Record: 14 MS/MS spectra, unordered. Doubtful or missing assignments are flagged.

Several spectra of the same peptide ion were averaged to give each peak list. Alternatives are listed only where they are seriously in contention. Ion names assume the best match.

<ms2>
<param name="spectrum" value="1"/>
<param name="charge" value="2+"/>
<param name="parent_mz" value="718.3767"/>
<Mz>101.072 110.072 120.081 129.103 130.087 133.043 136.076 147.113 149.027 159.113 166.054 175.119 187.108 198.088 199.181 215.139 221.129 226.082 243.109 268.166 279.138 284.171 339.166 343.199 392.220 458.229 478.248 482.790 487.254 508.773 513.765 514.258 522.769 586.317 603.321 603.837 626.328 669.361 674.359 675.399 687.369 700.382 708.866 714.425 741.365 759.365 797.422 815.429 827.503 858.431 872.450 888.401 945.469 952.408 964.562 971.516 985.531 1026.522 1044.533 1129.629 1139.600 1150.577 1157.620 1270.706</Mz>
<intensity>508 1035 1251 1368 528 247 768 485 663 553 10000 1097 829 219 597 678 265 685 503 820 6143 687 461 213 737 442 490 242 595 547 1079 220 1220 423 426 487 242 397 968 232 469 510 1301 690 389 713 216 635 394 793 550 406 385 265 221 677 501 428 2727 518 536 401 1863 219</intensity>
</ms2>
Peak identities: 166.054 y1; 279.138 y2; 392.220 y3; 1150.577 y11; 187.108 b2; 343.199 b4; 458.229 b5; 586.317 b6; 687.369 b7; 815.429 b8; 487.254 b10++; 1044.533 b11; 522.769 b11++; 1157.620 b12; 1270.706 b13; 215.139 y2-CH4SO; 603.321 y6-H2O; 268.166 b3-H2O; 669.361 b7-H2O; 797.422 b8-H2O; 478.248 b10-H2O++; 1026.522 b11-H2O; 513.765 b11-H2O++; 514.258 b11-NH3++; 1139.600 b12-H2O; 159.113 a2; 1129.629 a12; 101.072 Q immonium
Interpretation: VSVGDKTQTGALIM(+15.99) (99%)
PTMs: oxidation on M14; Protein: Dihydrolipoyllysine-residue acetyltransferase component of pyruvate dehydrogenase complex (aceF, P06959); Species: Escherichia coli; Residues the ladder does not order: V1-S2, T9-G10

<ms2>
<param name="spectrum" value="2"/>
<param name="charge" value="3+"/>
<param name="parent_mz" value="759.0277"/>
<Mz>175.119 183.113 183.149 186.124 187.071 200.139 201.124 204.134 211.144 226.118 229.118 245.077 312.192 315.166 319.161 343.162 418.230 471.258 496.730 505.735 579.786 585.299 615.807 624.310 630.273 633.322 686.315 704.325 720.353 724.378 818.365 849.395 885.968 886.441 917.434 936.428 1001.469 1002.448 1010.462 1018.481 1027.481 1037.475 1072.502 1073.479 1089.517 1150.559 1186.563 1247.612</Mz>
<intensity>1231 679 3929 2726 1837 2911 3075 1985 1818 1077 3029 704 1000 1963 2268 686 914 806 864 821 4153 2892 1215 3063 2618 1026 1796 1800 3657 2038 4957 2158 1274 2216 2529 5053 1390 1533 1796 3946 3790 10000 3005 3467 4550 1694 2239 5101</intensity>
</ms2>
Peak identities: 204.134 y2; 319.161 y3; 418.230 y4; 633.322 y6; 720.353 y7; 849.395 y8; 936.428 y9; 1037.475 y10; 1150.559 y11; 1247.612 y12; 624.310 y12++; 229.118 b2; 343.162 b3; 471.258 b4; 585.299 b5; 186.124 y2-H2O; 1010.462 b10-H2O; 505.735 b10-H2O++; 201.124 a2; 315.166 a3; 183.149 PI-CO internal; 211.144 PI internal; 312.192 PIT internal
Interpretation: VENKNPGN(+0.98)SSPITSESNTVDGK (90%); or VENKN(+0.98)PGNSSPITSESNTVDGK (5%)
PTMs: deamidation on N8; Protein: Colicin I receptor (cirA, P17315); Species: Escherichia coli; Residues the ladder does not order: V1-E2, P6-S10, N17-T18, G21-K22

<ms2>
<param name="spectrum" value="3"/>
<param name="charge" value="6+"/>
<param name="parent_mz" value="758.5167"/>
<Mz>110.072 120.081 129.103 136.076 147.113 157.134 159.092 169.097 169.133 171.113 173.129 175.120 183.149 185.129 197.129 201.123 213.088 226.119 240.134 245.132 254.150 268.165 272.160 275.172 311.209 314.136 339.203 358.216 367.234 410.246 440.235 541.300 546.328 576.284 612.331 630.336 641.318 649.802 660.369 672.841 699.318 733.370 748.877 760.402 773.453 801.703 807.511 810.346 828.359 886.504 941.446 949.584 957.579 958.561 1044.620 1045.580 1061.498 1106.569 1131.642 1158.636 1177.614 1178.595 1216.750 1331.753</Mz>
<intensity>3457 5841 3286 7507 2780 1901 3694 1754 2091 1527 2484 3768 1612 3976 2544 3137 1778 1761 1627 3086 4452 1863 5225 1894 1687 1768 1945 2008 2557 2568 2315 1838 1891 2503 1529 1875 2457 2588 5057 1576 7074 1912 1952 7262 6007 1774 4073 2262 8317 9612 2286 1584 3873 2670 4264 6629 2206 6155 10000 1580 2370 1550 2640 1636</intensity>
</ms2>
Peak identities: 175.120 y1; 440.235 y3; 699.318 y6; 828.359 y7; 941.446 y8; 197.129 b2; 641.318 b6; 810.346 y7-H2O; 169.133 a2; 314.136 PDT internal; 110.072 H immonium; 120.081 F immonium; 136.076 Y immonium; 159.092 W immonium
Interpretation: VPDTLDVWFDSGSTHSSVVDVRPEFAGHAADM(+15.99)YLEGSDQHR (60%)

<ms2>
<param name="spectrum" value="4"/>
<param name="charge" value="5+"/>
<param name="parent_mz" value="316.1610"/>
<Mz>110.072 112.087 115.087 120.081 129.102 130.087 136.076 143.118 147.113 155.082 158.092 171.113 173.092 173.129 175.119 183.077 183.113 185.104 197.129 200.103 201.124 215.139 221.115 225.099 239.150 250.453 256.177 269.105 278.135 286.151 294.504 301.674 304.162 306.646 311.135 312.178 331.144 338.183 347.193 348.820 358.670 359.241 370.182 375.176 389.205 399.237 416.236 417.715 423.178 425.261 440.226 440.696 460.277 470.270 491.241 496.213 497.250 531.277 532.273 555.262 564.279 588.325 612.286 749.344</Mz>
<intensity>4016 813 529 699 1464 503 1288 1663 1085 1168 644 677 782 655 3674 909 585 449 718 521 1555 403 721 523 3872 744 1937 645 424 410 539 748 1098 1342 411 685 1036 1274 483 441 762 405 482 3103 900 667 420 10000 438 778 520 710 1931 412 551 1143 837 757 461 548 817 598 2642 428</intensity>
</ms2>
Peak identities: 175.119 y1; 304.162 y2; 221.115 y3++; 555.262 y5; 278.135 y5++; 612.286 y6; 306.646 y6++; 749.344 y7; 375.176 y7++; 250.453 y7+++; 440.696 y8++; 256.177 b2; 158.092 y1-NH3; 286.151 y2-H2O; 496.213 y9-NH3++; 239.150 b2-NH3; 120.081 b2-NH3++; 331.144 AQM internal; 399.237 RIE internal; 470.270 RIEA internal; 110.072 H immonium; 112.087 R-NH3 immonium
Interpretation: VRIEAQMHGGGHER (99%)
PTMs: none; Protein: Cysteine desulfurase IscS (iscS, P0A6B7); Species: Escherichia coli; Residues the ladder does not order: V1-R2, I3-Q6

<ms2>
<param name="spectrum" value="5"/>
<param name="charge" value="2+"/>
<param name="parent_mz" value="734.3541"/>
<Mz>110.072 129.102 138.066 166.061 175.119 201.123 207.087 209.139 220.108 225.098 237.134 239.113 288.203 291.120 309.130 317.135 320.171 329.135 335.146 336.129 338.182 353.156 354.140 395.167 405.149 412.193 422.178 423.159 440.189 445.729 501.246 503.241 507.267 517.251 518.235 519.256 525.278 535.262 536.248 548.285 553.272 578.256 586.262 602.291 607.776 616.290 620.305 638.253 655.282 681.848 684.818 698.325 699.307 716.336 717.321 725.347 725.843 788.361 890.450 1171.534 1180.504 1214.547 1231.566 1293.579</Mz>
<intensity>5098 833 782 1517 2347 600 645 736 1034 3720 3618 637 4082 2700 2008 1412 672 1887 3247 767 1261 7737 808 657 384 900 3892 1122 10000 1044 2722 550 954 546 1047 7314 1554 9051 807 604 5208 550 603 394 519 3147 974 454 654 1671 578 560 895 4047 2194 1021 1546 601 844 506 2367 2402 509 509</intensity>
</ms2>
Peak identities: 175.119 y1; 288.203 y2; 548.285 y4; 890.450 y7; 445.729 y7++; 503.241 y8++; 1231.566 y10; 616.290 y10++; 684.818 y11++; 237.134 b2; 578.256 b5; 1180.504 b10; 1293.579 b11; 1214.547 y10-NH3; 607.776 y10-NH3++; 209.139 a2; 725.347 precursor-H2O++; 725.843 precursor-NH3++; 110.072 H immonium
Interpretation: VHPEDRGEMELR (99%)
PTMs: none; Protein: Uncharacterized protein YffS (yffS, P76550); Species: Escherichia coli; Residues the ladder does not order: P3-E4, R6-E8, M9-E10

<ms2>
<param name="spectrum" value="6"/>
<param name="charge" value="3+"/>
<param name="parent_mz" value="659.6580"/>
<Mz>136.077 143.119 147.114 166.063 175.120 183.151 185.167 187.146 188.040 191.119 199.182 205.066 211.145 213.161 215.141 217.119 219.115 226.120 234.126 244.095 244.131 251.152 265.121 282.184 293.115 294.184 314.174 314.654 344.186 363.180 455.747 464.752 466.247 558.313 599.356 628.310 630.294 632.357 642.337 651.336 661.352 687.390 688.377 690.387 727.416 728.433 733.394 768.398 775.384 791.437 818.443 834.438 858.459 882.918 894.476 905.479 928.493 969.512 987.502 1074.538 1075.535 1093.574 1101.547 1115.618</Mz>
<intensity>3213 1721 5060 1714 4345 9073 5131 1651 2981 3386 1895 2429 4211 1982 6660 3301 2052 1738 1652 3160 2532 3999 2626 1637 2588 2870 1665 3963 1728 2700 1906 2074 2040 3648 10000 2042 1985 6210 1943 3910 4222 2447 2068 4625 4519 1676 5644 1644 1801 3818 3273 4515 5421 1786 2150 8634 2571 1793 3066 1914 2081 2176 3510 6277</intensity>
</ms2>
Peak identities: 147.114 y1; 818.443 y7; 882.918 y16++; 213.161 b2; 185.167 a2
Interpretation: VLNEM(+15.99)AADDALSEAVREK (60%)

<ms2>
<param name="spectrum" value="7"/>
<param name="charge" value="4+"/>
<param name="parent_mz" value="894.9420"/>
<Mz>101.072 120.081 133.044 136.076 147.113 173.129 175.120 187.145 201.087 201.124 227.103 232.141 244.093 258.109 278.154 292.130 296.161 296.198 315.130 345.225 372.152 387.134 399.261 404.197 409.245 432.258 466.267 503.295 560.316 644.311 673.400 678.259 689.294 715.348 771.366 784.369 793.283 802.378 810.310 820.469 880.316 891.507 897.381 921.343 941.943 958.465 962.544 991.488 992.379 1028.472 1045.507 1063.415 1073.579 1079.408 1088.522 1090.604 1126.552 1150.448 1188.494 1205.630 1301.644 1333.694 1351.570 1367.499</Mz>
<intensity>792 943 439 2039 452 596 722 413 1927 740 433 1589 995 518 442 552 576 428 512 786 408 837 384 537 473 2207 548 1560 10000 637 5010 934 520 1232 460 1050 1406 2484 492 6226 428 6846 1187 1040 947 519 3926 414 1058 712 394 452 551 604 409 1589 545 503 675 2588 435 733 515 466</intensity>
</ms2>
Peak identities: 147.113 y1; 404.197 y3; 1045.507 y27+++; 1088.522 y28+++; 201.124 b2; 296.198 b3-H2O; 173.129 a2; 101.072 Q immonium; 133.044 C(cam) immonium; 136.076 Y immonium
Interpretation: VTIEYVMLDHVNDGTEHAHQLAELLKDTPC(+57.02)K (60%)

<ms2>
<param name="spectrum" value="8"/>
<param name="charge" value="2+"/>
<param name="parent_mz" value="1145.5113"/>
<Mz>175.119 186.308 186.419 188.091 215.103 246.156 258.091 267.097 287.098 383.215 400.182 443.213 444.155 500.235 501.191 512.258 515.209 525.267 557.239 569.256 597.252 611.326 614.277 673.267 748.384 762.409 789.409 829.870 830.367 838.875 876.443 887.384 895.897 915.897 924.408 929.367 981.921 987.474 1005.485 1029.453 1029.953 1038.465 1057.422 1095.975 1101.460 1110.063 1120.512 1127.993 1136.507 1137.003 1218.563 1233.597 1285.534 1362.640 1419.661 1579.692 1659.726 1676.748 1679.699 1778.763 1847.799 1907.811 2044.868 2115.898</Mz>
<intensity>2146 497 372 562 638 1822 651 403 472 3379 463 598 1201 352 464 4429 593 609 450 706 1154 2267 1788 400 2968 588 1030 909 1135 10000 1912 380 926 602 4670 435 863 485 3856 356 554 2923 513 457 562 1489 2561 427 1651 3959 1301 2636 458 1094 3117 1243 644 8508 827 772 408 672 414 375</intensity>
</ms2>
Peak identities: 175.119 y1; 246.156 y2; 383.215 y3; 512.258 y4; 611.326 y5; 748.384 y6; 876.443 y7; 1005.485 y8; 1120.512 y9; 1233.597 y10; 1362.640 y11; 1419.661 y12; 1579.692 y13; 1676.748 y14; 838.875 y14++; 895.897 y15++; 1847.799 y16; 924.408 y16++; 981.921 y17++; 1038.465 y18++; 1095.975 y19++; 215.103 b2; 443.213 b4; 500.235 b5; 614.277 b6; 1057.422 b10; 1285.534 b12; 1679.699 b15; 1778.763 b16; 1907.811 b17; 2044.868 b18; 2115.898 b19; 987.474 y8-H2O; 1659.726 y14-NH3; 829.870 y14-H2O++; 830.367 y14-NH3++; 887.384 y15-NH3++; 915.897 y16-NH3++; 1029.453 y18-H2O++; 1029.953 y18-NH3++; 597.252 b6-NH3; 1136.507 precursor-H2O++; 1137.003 precursor-NH3++; 258.091 PC(+57.02) internal; 287.098 DGN internal; 400.182 LDGN internal; 444.155 PC(+57.02)GE internal; 557.239 PC(+57.02)GEL internal
Interpretation: VDLDGNPC(+57.02)GELDEQHVEHAR (99%)
PTMs: carbamidomethylation on C8; Protein: RNA chaperone ProQ (proQ, P45577); Species: Escherichia coli; Residues the ladder does not order: none

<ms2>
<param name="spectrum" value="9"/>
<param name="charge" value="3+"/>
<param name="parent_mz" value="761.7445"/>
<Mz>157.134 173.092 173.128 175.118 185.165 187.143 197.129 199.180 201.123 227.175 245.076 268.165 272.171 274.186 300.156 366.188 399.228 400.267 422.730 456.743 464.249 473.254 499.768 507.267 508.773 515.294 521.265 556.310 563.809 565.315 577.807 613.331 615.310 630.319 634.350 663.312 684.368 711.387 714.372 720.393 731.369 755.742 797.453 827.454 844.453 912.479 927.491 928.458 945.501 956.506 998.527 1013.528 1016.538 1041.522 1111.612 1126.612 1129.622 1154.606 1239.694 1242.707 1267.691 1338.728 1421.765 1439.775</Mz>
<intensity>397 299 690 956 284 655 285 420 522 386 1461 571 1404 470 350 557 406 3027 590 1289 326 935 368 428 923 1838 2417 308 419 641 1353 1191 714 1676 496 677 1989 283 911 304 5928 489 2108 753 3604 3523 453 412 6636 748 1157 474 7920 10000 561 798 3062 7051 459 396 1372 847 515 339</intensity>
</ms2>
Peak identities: 175.118 y1; 272.171 y2; 400.267 y3; 515.294 y4; 630.319 y5; 731.369 y6; 366.188 y6++; 844.453 y7; 422.730 y7++; 945.501 y8; 473.254 y8++; 1016.538 y9; 508.773 y9++; 1129.622 y10; 565.315 y10++; 1242.707 y11; 613.331 b5; 684.368 b6; 797.453 b7; 399.228 b7++; 912.479 b8; 456.743 b8++; 1041.522 b9; 521.265 b9++; 1154.606 b10; 577.807 b10++; 1267.691 b11; 634.350 b11++; 1338.728 b12; 1439.775 b13; 720.393 b13++; 827.454 b15++; 927.491 y8-H2O; 464.249 y8-H2O++; 998.527 y9-H2O; 499.768 y9-H2O++; 1111.612 y10-H2O; 556.310 y10-H2O++; 1421.765 b13-H2O; 711.387 b13-H2O++; 1013.528 a9; 1126.612 a10; 1239.694 a11; 755.742 precursor-H2O+++; 173.092 AT internal; 199.180 LL-CO internal; 227.175 LL internal; 245.076 DE internal; 300.156 ALD internal
Interpretation: VRDIEALDELLATLTDDKPR (99%)
PTMs: none; Protein: 7-carboxy-7-deazaguanine synthase (queE, P64554); Species: Escherichia coli; Residues the ladder does not order: V1-E5

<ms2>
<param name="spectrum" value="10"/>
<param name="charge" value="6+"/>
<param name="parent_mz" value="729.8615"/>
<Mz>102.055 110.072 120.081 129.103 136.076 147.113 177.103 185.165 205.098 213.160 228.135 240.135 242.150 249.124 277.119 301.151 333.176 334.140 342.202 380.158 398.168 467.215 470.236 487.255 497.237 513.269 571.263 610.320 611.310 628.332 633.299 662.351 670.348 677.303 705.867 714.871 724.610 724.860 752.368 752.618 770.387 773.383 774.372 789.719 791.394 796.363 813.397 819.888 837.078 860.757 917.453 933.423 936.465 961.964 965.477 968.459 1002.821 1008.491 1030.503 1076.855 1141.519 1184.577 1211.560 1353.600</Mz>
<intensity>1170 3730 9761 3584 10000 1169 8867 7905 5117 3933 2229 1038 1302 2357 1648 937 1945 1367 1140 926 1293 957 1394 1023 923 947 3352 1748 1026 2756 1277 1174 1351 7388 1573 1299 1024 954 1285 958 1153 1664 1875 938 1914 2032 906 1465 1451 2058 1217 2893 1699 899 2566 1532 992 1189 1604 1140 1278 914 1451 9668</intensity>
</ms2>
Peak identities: 147.113 y1; 333.176 y3; 470.236 y4; 633.299 y5; 796.363 y6; 933.423 y7; 467.215 y7++; 1141.519 y9; 571.263 y9++; 1353.600 y11; 677.303 y11++; 819.888 y14++; 961.964 y17++; 789.719 y21+++; 813.397 y22+++; 837.078 y23+++; 860.757 y24+++; 917.453 y26+++; 936.465 y27+++; 965.477 y28+++; 1008.491 y29+++; 213.160 b2; 342.202 b3; 628.332 b6; 791.394 b7; 129.103 y1-H2O; 610.320 b6-H2O; 611.310 b6-NH3; 773.383 b7-H2O; 774.372 b7-NH3; 185.165 a2; 177.103 GF-CO internal; 205.098 GF internal; 228.135 GGL internal; 242.150 GLA internal; 249.124 FE-CO internal; 277.119 FE internal; 301.151 SGVG internal; 334.140 GFE internal; 102.055 E immonium; 110.072 H immonium; 120.081 F immonium; 136.076 Y immonium
Interpretation: VIEANTYLSGVGFESGGLAAAHAVHNGLTAIPDAHHYYHGEK (99%)
PTMs: none; Protein: Glycerol dehydrogenase (gldA, P0A9S5); Species: Escherichia coli; Residues the ladder does not order: V1-I2, A4-T6, L8-F13, G17-L18, H22-H25, N26-L28, T29-I31, P32-D33, A34-H35, G40-E41

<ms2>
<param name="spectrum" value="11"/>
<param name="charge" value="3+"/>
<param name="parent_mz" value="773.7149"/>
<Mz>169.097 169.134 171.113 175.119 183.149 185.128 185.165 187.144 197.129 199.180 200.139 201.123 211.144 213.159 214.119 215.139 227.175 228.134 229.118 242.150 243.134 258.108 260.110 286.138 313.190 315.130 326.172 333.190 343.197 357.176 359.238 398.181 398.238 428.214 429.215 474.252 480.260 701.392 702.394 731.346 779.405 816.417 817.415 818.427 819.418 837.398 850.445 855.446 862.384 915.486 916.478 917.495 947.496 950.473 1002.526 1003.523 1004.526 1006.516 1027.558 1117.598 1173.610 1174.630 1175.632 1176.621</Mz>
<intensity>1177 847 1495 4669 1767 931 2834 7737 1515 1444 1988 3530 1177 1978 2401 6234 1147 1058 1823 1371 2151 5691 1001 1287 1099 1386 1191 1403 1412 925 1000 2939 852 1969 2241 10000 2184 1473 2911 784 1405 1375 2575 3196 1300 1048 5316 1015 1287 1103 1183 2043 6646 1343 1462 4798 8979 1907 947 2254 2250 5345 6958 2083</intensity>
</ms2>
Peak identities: 480.260 y3; 779.405 y6; 850.445 y7; 947.496 y8; 474.252 y8++; 1174.630 y10; 213.159 b2; 731.346 b7; 862.384 b8; 185.165 a2; 315.130 ENA internal; 398.181 PWN internal; 1175.632 y10 13C; 1176.621 y10 13C2
Interpretation: VIGM(+15.99)ENAMPWNLPADLAWFK (70%); or VIGMENAM(+15.99)PWNLPADLAWFK (20%)
Protein: Dihydrofolate reductase (folA, P0ABQ4); Species: Escherichia coli

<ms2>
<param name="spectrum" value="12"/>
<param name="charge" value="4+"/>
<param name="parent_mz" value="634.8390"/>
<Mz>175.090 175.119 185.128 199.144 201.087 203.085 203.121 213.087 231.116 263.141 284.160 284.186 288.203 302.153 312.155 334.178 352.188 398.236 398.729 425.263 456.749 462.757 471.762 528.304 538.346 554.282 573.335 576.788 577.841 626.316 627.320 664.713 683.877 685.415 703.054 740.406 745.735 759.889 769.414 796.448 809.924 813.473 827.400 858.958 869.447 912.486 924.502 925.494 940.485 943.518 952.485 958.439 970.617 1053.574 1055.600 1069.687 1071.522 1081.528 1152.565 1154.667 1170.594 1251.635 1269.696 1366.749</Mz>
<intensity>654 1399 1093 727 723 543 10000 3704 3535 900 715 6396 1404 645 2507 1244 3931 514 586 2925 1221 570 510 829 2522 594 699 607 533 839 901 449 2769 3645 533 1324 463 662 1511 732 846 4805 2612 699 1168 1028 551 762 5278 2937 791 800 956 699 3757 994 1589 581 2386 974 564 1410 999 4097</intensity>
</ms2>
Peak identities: 175.119 y1; 288.203 y2; 425.263 y3; 538.346 y4; 685.415 y5; 813.473 y6; 471.762 y7++; 1055.600 y8; 528.304 y8++; 1154.667 y9; 577.841 y9++; 1269.696 y10; 1366.749 y11; 683.877 y11++; 1053.574 y18++; 745.735 y19+++; 769.414 y20+++; 231.116 b2; 302.153 b3; 1170.594 b11; 796.448 y6-NH3; 398.729 y6-NH3++; 924.502 y7-H2O; 925.494 y7-NH3; 462.757 y7-H2O++; 203.121 a2; 175.090 MA-CO internal; 185.128 AL internal; 201.087 AE internal; 203.085 MA internal; 213.087 PD internal; 312.155 PDV internal; 554.282 PDVLE internal
Interpretation: VMAEN(+0.98)GRLNALPDVLEQFIHLR (80%); or VMAENGRLN(+0.98)ALPDVLEQFIHLR (15%)
Protein: ATP synthase subunit delta (atpH, P0ABA4); Species: Escherichia coli

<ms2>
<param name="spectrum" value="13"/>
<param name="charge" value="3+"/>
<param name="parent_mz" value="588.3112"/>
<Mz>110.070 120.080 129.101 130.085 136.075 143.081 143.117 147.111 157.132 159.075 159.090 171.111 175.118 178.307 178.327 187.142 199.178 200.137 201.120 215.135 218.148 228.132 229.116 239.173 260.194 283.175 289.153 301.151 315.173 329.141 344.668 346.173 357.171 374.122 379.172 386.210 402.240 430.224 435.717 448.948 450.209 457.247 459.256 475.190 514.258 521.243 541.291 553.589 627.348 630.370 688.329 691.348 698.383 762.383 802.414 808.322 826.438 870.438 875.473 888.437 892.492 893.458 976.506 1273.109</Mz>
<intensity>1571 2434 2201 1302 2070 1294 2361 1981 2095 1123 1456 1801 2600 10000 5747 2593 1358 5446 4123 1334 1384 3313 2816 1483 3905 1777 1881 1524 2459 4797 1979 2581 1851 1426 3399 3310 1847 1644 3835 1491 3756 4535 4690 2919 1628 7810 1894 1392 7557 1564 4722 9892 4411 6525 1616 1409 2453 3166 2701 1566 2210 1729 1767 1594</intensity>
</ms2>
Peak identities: 175.118 y1; 379.172 y3; 450.209 y4; 521.243 y5; 691.348 y7; 346.173 y7++; 762.383 y8; 875.473 y9; 976.506 y10; 229.116 b2; 357.171 b3; 541.291 b5; 688.329 b6; 888.437 b8; 315.173 y3-CH4SO; 386.210 y4-CH4SO; 457.247 y5-CH4SO; 627.348 y7-CH4SO; 698.383 y8-CH4SO; 870.438 b8-H2O; 201.120 a2; 329.141 EQA internal
Interpretation: VEQALM(+15.99)VTIAGIAAGM(+15.99)R (99%)
PTMs: oxidation on M6 and oxidation on M16; Protein: Phosphoenolpyruvate carboxylase (ppc, P00864); Species: Escherichia coli; Residues the ladder does not order: V1-E2, A4-L5, G11-I12, G15-M16

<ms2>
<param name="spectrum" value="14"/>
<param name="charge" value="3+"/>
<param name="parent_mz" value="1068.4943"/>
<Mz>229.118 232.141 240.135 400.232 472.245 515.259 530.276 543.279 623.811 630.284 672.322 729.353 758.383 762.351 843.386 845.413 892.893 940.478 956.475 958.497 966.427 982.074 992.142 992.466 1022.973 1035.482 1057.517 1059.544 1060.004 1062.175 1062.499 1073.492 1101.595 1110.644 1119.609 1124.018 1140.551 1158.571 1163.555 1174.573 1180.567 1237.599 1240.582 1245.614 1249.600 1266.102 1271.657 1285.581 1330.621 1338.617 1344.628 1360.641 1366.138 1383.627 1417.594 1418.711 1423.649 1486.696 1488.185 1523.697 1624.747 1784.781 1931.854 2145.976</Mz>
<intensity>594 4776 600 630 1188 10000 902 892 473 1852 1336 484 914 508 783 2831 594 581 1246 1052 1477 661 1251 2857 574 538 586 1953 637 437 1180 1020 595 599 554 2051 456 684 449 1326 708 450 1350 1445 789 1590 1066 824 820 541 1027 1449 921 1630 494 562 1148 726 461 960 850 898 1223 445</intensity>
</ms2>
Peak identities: 232.141 y2; 515.259 y5; 630.284 y6; 758.383 y7; 845.413 y8; 958.497 y9; 1059.544 y10; 530.276 y10++; 1174.573 y11; 1245.614 y12; 1360.641 y13; 1523.697 y14; 762.351 y14++; 1624.747 y15; 1784.781 y16; 892.893 y16++; 1931.854 y17; 966.427 y17++; 1022.973 y18++; 2145.976 y19; 1073.492 y19++; 1124.018 y20++; 1180.567 y21++; 1488.185 y27++; 992.466 y27+++; 1035.482 y28+++; 229.118 b2; 472.245 b4; 543.279 b5; 672.322 b6; 940.478 y9-H2O; 1062.499 precursor-H2O+++
Interpretation: VEKDAEGN(+0.98)ITTIFC(+57.02)TYDADTLSKDPADGR (99%)
PTMs: deamidation on N8 and carbamidomethylation on C14; Protein: Glutamine--tRNA ligase (glnS, P00962); Species: Escherichia coli; Residues the ladder does not order: K3-D4, G7-N8, P25-D27, G28-R29

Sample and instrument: Organism of origin: Escherichia coli. The peptide ions were fragmented by HCD.